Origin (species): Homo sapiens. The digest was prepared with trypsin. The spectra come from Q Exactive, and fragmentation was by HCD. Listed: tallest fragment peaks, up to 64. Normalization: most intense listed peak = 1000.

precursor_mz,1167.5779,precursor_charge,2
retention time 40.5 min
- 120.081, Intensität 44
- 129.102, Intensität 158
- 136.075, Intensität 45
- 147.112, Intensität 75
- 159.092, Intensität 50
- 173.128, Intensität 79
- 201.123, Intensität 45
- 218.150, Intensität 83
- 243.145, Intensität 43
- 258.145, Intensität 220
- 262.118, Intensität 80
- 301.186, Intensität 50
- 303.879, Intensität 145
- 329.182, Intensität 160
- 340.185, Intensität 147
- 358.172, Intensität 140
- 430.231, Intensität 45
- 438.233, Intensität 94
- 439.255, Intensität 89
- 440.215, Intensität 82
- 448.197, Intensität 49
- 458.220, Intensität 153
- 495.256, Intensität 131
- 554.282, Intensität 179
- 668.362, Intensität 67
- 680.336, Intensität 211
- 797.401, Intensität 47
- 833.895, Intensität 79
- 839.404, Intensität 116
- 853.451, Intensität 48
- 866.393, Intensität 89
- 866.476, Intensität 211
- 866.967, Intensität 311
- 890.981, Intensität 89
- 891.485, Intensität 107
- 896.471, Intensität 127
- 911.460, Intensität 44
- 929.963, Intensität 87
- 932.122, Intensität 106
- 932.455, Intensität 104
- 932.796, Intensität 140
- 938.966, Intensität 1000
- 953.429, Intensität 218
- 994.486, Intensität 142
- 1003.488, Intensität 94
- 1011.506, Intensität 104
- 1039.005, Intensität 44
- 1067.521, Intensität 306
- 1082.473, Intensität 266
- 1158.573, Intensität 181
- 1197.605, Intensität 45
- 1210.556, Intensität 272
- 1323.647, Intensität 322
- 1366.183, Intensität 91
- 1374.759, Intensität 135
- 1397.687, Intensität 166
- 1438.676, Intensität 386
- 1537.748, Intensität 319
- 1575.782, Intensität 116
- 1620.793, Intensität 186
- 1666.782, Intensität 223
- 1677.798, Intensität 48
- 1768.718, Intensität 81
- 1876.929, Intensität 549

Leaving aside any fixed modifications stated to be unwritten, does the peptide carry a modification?
No, there is none to report.

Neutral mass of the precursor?
2333.141 Da [(m/z − 1.00728) × 2].

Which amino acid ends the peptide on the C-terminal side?
Lysine, written K.

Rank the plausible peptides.
SLGAEPLEVDLKESGEGQGGYAK
Confidence in the match: 99%

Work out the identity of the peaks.
938.966: y18 2+ | 1876.929: y18 | 1438.676: y14 | 1323.647: y13 | 1537.748: y15 | 1067.521: y21 2+ | 1210.556: y12 | 1082.473: y11 | 1666.782: y16 | 258.145: b3 | 953.429: y10 | 680.336: y7 | 1158.573: precursor-H2O 2+ | 554.282: internal PLEVD | 329.182: b4 | 129.102: y1-H2O | 458.220: b5 | 340.185: internal EPL | 994.486: y19-H2O 2+ | 495.256: y5 | 896.471: b9 | 1011.506: b10 | 1003.488: y19 2+ | 438.233: y4 | 439.255: internal PLEV | 866.393: y9 | 929.963: y18-H2O 2+ | 218.150: y2 | 440.215: b5-H2O | 833.895: y16 2+ | 173.128: a2 | 147.112: y1 | 668.362: b7 | 301.186: a4 | 797.401: b8 | 201.123: b2 | 430.231: a5 | 136.075: Imm-Y | 1039.005: y20 2+